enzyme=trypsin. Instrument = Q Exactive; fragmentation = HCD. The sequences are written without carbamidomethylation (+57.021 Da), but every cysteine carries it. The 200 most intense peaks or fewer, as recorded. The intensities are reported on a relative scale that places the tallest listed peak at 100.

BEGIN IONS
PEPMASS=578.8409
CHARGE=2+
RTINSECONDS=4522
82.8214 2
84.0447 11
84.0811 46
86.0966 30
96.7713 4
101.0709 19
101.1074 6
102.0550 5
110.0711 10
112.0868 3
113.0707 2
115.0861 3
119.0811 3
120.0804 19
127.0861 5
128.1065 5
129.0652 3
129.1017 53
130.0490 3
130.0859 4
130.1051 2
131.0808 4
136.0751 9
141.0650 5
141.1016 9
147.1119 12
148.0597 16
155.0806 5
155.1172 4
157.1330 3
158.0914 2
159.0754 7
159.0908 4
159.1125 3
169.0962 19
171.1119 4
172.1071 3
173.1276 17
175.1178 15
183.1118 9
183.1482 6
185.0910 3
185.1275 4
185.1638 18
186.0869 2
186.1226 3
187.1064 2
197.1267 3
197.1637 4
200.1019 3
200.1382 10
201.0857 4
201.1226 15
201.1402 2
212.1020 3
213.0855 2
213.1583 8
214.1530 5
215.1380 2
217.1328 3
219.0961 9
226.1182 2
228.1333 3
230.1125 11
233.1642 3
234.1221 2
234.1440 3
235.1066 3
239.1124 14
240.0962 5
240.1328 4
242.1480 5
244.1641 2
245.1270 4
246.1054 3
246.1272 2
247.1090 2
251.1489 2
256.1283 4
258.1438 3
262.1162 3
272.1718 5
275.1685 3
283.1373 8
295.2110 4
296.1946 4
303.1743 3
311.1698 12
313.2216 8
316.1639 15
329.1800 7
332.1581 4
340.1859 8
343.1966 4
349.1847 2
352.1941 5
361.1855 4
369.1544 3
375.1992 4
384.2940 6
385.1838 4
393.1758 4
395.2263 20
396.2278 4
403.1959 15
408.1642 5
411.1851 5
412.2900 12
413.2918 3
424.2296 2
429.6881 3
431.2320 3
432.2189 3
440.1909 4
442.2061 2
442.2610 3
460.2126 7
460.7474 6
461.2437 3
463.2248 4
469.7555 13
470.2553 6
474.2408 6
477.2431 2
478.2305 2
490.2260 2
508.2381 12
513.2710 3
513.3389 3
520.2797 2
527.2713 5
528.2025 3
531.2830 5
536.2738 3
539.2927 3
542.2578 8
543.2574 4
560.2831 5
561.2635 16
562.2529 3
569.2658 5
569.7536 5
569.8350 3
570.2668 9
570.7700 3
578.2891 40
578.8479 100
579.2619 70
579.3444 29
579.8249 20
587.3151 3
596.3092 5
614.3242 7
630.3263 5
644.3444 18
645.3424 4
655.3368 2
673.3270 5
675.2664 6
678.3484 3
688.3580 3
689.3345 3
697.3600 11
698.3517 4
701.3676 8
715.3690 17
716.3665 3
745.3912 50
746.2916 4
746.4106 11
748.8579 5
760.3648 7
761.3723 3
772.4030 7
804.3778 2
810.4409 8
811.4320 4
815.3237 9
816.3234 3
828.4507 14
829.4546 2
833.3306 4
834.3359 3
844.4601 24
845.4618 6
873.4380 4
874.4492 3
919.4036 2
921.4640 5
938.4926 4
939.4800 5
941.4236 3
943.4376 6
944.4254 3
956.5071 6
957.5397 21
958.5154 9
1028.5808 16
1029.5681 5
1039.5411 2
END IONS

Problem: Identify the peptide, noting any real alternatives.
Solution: KALVTGIANNR
Confidence in the match: very high, 99%
Next best: none found

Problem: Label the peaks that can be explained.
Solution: 175.1178 y(1), 474.2408 y(4), 644.3444 y(6), 745.3912 y(7), 844.4601 y(8), 957.5397 y(9), 1028.5808 y(10), 200.1382 b(2), 313.2216 b(3), 412.2900 b(4), 513.3389 b(5), 158.0914 y(1)-NH3, 183.1118 b(2)-NH3, 295.2110 b(3)-H2O, 296.1946 b(3)-NH3, 101.1074 a(1), 384.2940 a(4), 569.8350 precursor-H2O++, 240.1328 internal-VTG-H2O, 242.1480 internal-GIA, 258.1438 internal-VTG, 343.1966 internal-TGIA, 84.0811 Imm-K-NH3, 86.0966 Imm-L/I, 112.0868 Imm-R-NH3, 201.1402 b(2) M+1, 413.2918 b(4) M+1, 645.3424 y(6) M+1, 845.4618 y(8) M+1

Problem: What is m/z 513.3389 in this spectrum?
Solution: The ion observed at m/z 513.3389 is b(5). It represents the first 5 residues (KALVT), charge 1+.

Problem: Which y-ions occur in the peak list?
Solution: y1, y4, y6, y7, y8, y9 and y10.

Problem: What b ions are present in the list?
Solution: b2, b3, b4 and b5.